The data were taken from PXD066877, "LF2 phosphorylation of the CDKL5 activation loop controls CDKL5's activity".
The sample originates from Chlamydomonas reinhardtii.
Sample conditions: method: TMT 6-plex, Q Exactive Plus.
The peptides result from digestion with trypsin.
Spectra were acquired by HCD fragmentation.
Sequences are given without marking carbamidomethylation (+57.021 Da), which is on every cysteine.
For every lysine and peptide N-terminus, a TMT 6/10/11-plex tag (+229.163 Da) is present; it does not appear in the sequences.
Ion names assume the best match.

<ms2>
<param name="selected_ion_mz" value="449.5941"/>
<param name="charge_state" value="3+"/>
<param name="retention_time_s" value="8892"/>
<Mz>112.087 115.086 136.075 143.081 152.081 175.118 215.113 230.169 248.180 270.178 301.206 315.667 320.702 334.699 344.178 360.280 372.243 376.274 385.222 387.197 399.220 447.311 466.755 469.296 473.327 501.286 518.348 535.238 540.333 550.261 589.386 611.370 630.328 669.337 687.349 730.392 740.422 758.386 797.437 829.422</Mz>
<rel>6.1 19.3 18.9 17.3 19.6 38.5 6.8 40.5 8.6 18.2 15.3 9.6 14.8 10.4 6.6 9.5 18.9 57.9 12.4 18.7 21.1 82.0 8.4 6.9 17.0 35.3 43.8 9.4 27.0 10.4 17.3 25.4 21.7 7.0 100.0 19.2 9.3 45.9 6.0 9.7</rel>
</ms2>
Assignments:
115.086: int(AA-CO)
143.081: int(AA)
230.169: whole tag
301.206: b1+
372.243: b2+
376.274: y1+
447.311: y2+
501.286: b3+
518.348: y3+
589.386: y4+
630.328: b4+
669.337: b5-H2O+
687.349: b5+
730.392: a6+
758.386: b6+
829.422: b7+
Likeliest peptide: AAEEGAAAAK
Estimated probability: 99%
Mods: only the fixed ones | Elemental formula: C52[13C]8H101N13[15N]2O19 | Calculated monoisotopic mass: 1345.7607 Da | Mass error: -0.2 ppm | Bonds covered: 9 of 9 | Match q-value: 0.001 | Source protein: EF-hand domain-containing protein (CHLRE_07g314800v5, A0A2K3DIL5) | Order taken from the database: none